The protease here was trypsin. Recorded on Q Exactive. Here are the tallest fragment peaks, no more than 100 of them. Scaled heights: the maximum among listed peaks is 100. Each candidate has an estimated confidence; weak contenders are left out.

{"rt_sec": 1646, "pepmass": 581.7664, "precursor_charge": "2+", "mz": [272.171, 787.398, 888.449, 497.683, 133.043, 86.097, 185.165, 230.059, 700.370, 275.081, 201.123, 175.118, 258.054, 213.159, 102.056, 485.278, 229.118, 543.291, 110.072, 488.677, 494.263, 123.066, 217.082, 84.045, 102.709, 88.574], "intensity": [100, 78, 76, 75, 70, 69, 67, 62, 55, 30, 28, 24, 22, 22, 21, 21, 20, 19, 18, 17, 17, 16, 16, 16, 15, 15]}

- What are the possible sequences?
  C[+57.0215]NTSSQNVPR
Probability correct: 99%
Other candidates: none close

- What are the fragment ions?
  84.045,imm. Q-NH3
133.043,a1
175.118,y1
258.054,b2-NH3
272.171,y2
275.081,b2
485.278,y4
700.370,y6
787.398,y7
888.449,y8

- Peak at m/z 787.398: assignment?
  Peak m/z 787.398 -> y7: the last 7 residues (SSQNVPR), charge 1+.

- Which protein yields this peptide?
  Titin isoform X1 (ttn.1, A0AC58GHJ4), residues 13559 to 13568.

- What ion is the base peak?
  Ion y2 is the peak at m/z 272.171: the last 2 residues (PR), charge 1+.